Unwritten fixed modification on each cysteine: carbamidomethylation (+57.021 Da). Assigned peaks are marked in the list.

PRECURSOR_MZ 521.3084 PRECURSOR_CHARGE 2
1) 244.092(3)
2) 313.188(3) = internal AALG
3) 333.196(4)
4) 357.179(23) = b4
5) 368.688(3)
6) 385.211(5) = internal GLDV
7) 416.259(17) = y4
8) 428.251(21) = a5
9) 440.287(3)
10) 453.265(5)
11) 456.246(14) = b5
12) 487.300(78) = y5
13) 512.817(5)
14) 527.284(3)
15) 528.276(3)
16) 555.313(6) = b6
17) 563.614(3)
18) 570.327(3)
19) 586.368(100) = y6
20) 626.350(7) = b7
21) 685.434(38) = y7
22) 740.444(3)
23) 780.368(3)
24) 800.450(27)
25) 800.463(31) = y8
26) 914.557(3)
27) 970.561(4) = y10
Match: AGLDVVAALGR
Confidence: almost certain
Other contenders: none found
Theoretical neutral mass: 1040.5978 Da | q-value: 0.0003 | Neutral mass: 1040.602 Da | Residues whose order the peaks leave open: G2-L3, A8-R11

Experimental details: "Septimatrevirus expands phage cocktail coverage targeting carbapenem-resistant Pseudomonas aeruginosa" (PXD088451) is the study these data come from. Proteins were proteolysed with trypsin. Acquisition instrument: timsTOF HT.